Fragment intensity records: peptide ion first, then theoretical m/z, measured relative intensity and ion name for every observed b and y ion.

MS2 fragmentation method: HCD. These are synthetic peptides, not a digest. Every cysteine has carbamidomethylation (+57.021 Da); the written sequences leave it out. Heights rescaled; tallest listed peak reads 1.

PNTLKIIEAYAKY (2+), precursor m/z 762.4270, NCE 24
671.890 ... 1.00 <b12^2>
1214.678 ... 0.89 <b11>
310.176 ... 0.76 <y2>
1143.641 ... 0.36 <b10>
970.524 ... 0.32 <y8>
313.151 ... 0.31 <b3>
381.213 ... 0.30 <y3>
1098.619 ... 0.27 <y9>
426.235 ... 0.26 <b4>
980.578 ... 0.24 <b9>
554.330 ... 0.23 <b5>
667.414 ... 0.23 <b6>
212.103 ... 0.22 <b2>
615.314 ... 0.22 <y5>
744.356 ... 0.22 <y6>
607.843 ... 0.21 <b11^2>
780.498 ... 0.21 <b7>
909.540 ... 0.21 <b8>
713.901 ... 0.20 <y12^2>
857.440 ... 0.20 <y7>
544.277 ... 0.16 <y4>
572.324 ... 0.15 <b10^2>
182.081 ... 0.14 <y1>
1211.703 ... 0.11 <y10>
1312.751 ... 0.10 <y11>
656.879 ... 0.09 <y11^2>
490.792 ... 0.05 <b9^2>

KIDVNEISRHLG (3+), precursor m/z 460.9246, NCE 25
626.836 ... 1.00 <y11^2>
570.294 ... 0.93 <y10^2>
596.825 ... 0.89 <b10^2>
569.315 ... 0.64 <y5>
699.367 ... 0.29 <b6>
189.123 ... 0.16 <y2>
341.703 ... 0.15 <y6^2>
512.780 ... 0.13 <y9^2>
682.399 ... 0.11 <y6>
350.187 ... 0.10 <b6^2>
463.246 ... 0.07 <y8^2>
242.186 ... 0.05 <b2>
357.213 ... 0.05 <b3>
456.282 ... 0.05 <b4>
811.442 ... 0.04 <y7>
285.161 ... 0.03 <y5^2>
406.729 ... 0.03 <b7^2>
482.283 ... 0.03 <y4>
528.296 ... 0.03 <b9^2>

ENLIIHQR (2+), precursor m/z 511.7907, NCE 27
553.320 ... 1.00 <y4>
666.405 ... 0.55 <y5>
440.236 ... 0.53 <y3>
244.093 ... 0.37 <b2>
357.177 ... 0.36 <b3>
779.489 ... 0.21 <y6>
303.178 ... 0.16 <y2>
390.248 ... 0.16 <y6^2>
470.261 ... 0.11 <b4>
447.269 ... 0.09 <y7^2>
175.119 ... 0.07 <y1>
333.706 ... 0.07 <y5^2>
277.164 ... 0.05 <y4^2>
583.345 ... 0.02 <b5>
720.404 ... 0.02 <b6>
848.462 ... 0.01 <b7>
893.532 ... 0.01 <y7>

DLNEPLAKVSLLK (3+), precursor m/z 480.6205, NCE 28
606.372 ... 1.00 <y11^2>
484.829 ... 0.60 <y9^2>
229.118 ... 0.22 <b2>
968.650 ... 0.11 <y9>
549.350 ... 0.10 <y10^2>
147.113 ... 0.07 <y1>
559.381 ... 0.04 <y5>
260.197 ... 0.03 <y2>
460.313 ... 0.03 <y4>
758.513 ... 0.03 <y7>
343.161 ... 0.01 <b3>
344.242 ... 0.01 <y6^2>
379.760 ... 0.01 <y7^2>
436.302 ... 0.01 <y8^2>
662.914 ... 0.01 <y12^2>
687.476 ... 0.01 <y6>

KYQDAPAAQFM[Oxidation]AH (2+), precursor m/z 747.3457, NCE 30
888.403 ... 1.00 <y8>
156.077 ... 0.97 <y1>
606.288 ... 0.48 <b5>
227.114 ... 0.39 <y2>
535.251 ... 0.36 <b4>
959.440 ... 0.32 <y9>
420.224 ... 0.25 <b3>
521.218 ... 0.25 <y4>
292.166 ... 0.23 <b2>
1074.467 ... 0.22 <y10>
973.474 ... 0.19 <b9>
374.149 ... 0.17 <y3>
720.313 ... 0.16 <y6>
649.276 ... 0.12 <y5>
845.415 ... 0.12 <b8>
774.378 ... 0.10 <b7>
1202.526 ... 0.10 <y11>
560.775 ... 0.09 <b10^2>
1120.542 ... 0.09 <b10>
1338.615 ... 0.09 <b12>
444.705 ... 0.07 <y8^2>
487.241 ... 0.07 <b9^2>
683.298 ... 0.07 <y12^2>
634.292 ... 0.06 <b11^2>
791.350 ... 0.06 <y7>
1365.589 ... 0.06 <y12>
601.767 ... 0.04 <y11^2>
1267.578 ... 0.04 <b11>
480.224 ... 0.03 <y9^2>
703.341 ... 0.03 <b6>

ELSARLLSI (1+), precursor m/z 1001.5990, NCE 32
872.556 ... 1.00 <y8>
557.304 ... 0.88 <b5>
870.504 ... 0.66 <b8>
783.472 ... 0.34 <b7>
670.388 ... 0.21 <b6>
759.472 ... 0.20 <y7>
672.440 ... 0.14 <y6>
243.134 ... 0.13 <b2>
330.166 ... 0.12 <b3>
601.403 ... 0.11 <y5>
219.134 ... 0.07 <y2>
401.203 ... 0.05 <b4>

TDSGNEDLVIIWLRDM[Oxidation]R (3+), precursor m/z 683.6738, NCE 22
916.970 ... 1.00 <y15^2>
217.082 ... 0.37 <b2>
873.454 ... 0.23 <y14^2>
723.400 ... 0.18 <y11^2>
787.922 ... 0.13 <y12^2>
844.943 ... 0.11 <y13^2>
974.483 ... 0.08 <y16^2>
304.114 ... 0.07 <b3>
322.154 ... 0.05 <y2>
559.811 ... 0.04 <y8^2>
609.345 ... 0.04 <y9^2>
665.887 ... 0.04 <y10^2>
864.434 ... 0.04 <b15^2>
503.269 ... 0.02 <y7^2>
604.221 ... 0.02 <b6>
446.727 ... 0.01 <y6^2>
475.178 ... 0.01 <b5>

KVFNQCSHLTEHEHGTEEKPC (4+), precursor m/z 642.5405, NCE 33
276.101 ... 1.00 <y2>
179.048 ... 0.53 <y1>
780.664 ... 0.31 <y19^3>
479.208 ... 0.21 <y8^2>
820.351 ... 0.14 <y7>
813.687 ... 0.13 <y20^3>
727.304 ... 0.12 <y12^2>
763.329 ... 0.10 <y6>
783.846 ... 0.10 <y13^2>
731.641 ... 0.09 <y18^3>
228.171 ... 0.07 <b2>
501.235 ... 0.07 <b8^2>
852.376 ... 0.07 <y14^2>
533.239 ... 0.06 <y4>
568.586 ... 0.06 <y14^3>
583.271 ... 0.06 <b14^3>
612.259 ... 0.06 <y10^2>
957.409 ... 0.06 <y8>
975.907 ... 0.06 <y16^2>
404.196 ... 0.05 <y3>
602.278 ... 0.05 <b15^3>
741.351 ... 0.05 <b12^2>
805.873 ... 0.05 <b13^2>
895.892 ... 0.05 <y15^2>
672.822 ... 0.04 <b11^2>
721.989 ... 0.04 <b18^3>
375.239 ... 0.03 <b3>
557.777 ... 0.03 <b9^2>
608.301 ... 0.03 <b10^2>
617.341 ... 0.03 <b5>
662.281 ... 0.03 <y5>
676.780 ... 0.03 <y11^2>
693.627 ... 0.03 <y17^3>
764.687 ... 0.03 <b19^3>
1082.479 ... 0.03 <b18^2>
864.403 ... 0.02 <b7>

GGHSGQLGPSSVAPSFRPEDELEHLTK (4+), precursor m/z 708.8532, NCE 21
849.428 ... 1.00 <y14^2>
884.947 ... 0.49 <y15^2>
568.278 ... 0.33 <b13^2>
713.695 ... 0.20 <y19^3>
566.621 ... 0.15 <y14^3>
694.327 ... 0.15 <b8>
532.760 ... 0.13 <b12^2>
590.300 ... 0.10 <y15^3>
934.481 ... 0.09 <y16^2>
977.997 ... 0.07 <y17^2>
483.225 ... 0.06 <b11^2>
637.305 ... 0.06 <b7>
439.709 ... 0.05 <b10^2>
1070.039 ... 0.05 <y19^2>
732.703 ... 0.04 <y20^3>
1021.513 ... 0.04 <y18^2>
1135.549 ... 0.04 <b13>
347.667 ... 0.03 <b8^2>
396.193 ... 0.03 <b9^2>
878.411 ... 0.03 <b10>
965.444 ... 0.03 <b11>
1064.512 ... 0.03 <b12>
652.334 ... 0.02 <y17^3>
770.397 ... 0.02 <y21^3>
800.902 ... 0.02 <y13^2>
862.417 ... 0.01 <b25^3>

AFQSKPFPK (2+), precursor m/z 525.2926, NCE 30
703.414 ... 1.00 <y6>
244.166 ... 0.86 <y2>
831.472 ... 0.78 <y7>
488.287 ... 0.65 <y4>
489.774 ... 0.61 <y8^2>
219.113 ... 0.45 <b2>
416.240 ... 0.27 <y7^2>
806.420 ... 0.19 <b7>
347.171 ... 0.18 <b3>
147.113 ... 0.16 <y1>
616.382 ... 0.15 <y5>
434.203 ... 0.07 <b4>
391.234 ... 0.06 <y3>
562.298 ... 0.02 <b5>
659.351 ... 0.02 <b6>
978.541 ... 0.02 <y8>

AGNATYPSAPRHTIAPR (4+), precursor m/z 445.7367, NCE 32
601.841 ... 1.00 <y11^2>
553.315 ... 0.30 <y10^2>
401.563 ... 0.26 <y11^3>
683.373 ... 0.18 <y12^2>
474.280 ... 0.11 <y8^2>
733.897 ... 0.10 <y13^2>
509.799 ... 0.08 <y9^2>
243.109 ... 0.07 <b3>
129.066 ... 0.05 <b2>
343.209 ... 0.04 <y3>
455.918 ... 0.03 <y12^3>
769.415 ... 0.03 <y14^2>
175.119 ... 0.02 <y1>
272.172 ... 0.02 <y2>
314.146 ... 0.02 <b4>
694.399 ... 0.02 <y6>
557.341 ... 0.01 <y5>

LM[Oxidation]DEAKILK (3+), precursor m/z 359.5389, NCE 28
147.113 ... 1.00 <y1>
482.263 ... 0.77 <y8^2>
260.197 ... 0.70 <y2>
373.281 ... 0.62 <y3>
572.413 ... 0.52 <y5>
408.745 ... 0.41 <y7^2>
701.456 ... 0.34 <y6>
286.710 ... 0.32 <y5^2>
704.328 ... 0.27 <b6>
501.376 ... 0.26 <y4>
816.483 ... 0.24 <y7>
376.154 ... 0.21 <b3>
261.127 ... 0.15 <b2>
817.412 ... 0.14 <b7>
505.196 ... 0.13 <b4>
351.231 ... 0.10 <y6^2>
576.233 ... 0.08 <b5>
251.192 ... 0.05 <y4^2>
187.144 ... 0.04 <y3^2>
352.668 ... 0.02 <b6^2>

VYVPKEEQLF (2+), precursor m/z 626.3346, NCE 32
263.139 ... 1.00 <b2>
890.462 ... 0.71 <y7>
166.086 ... 0.20 <y1>
989.530 ... 0.18 <y8>
973.499 ... 0.12 <b8>
279.170 ... 0.10 <y2>
362.207 ... 0.08 <b3>
793.409 ... 0.05 <y6>
845.440 ... 0.03 <b7>
445.735 ... 0.02 <y7^2>
1086.583 ... 0.02 <b9>
1152.594 ... 0.02 <y9>
716.398 ... 0.01 <b6>

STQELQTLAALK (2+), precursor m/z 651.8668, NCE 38
402.271 ... 1.00 <y4>
616.403 ... 0.99 <y6>
331.234 ... 0.80 <y3>
147.113 ... 0.72 <y1>
857.545 ... 0.72 <y8>
260.197 ... 0.69 <y2>
744.461 ... 0.66 <y7>
515.355 ... 0.50 <y5>
986.588 ... 0.47 <y9>
446.188 ... 0.40 <b4>
189.087 ... 0.38 <b2>
317.146 ... 0.25 <b3>
1114.647 ... 0.13 <y10>
559.272 ... 0.05 <b5>
788.378 ... 0.02 <b7>